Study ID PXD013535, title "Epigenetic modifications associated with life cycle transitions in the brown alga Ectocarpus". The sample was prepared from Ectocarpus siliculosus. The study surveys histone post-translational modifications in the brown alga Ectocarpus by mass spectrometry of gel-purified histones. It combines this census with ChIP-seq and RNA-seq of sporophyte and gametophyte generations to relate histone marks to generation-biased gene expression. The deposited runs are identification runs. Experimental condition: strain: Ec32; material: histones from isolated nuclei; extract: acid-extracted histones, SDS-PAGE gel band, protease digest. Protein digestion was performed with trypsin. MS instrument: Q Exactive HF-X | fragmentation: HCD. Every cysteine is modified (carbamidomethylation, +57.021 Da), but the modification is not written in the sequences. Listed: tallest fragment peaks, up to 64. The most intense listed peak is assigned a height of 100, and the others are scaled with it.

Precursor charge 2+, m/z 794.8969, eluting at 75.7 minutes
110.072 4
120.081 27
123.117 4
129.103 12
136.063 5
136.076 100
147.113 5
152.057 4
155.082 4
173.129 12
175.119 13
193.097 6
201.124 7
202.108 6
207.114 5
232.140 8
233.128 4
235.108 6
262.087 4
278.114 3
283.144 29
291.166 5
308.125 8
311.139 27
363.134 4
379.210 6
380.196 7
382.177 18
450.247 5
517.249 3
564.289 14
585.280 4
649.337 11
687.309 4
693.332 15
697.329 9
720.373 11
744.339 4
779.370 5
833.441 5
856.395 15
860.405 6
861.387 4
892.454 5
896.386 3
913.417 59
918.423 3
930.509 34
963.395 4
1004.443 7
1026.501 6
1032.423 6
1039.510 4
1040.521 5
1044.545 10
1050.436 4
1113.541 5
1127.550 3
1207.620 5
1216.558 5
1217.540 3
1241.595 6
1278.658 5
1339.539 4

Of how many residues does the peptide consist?
15 residues.

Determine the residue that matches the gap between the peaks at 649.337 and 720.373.
Observed 71.036, residue mass 71.037, matched to alanine (A).

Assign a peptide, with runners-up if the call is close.
- FYAYNPLAGGMLSGK (prob. 99%)

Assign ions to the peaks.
{"120.081": "imm F", "129.103": "y1-H2O", "136.076": "imm Y", "147.113": "y1", "173.129": "LS-CO internal", "201.124": "LS internal", "207.114": "YA-CO internal", "235.108": "YA internal", "278.114": "YN internal", "283.144": "a2", "291.166": "y3", "311.139": "b2", "382.177": "b3", "649.337": "y7", "720.373": "y8", "930.509": "y10", "1044.545": "y11", "1207.620": "y12", "1278.658": "y13"}

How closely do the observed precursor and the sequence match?
The error is +2.3 ppm, given a calculated m/z of 794.8951.

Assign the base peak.
It is imm Y at m/z 136.076: the immonium ion of tyrosine.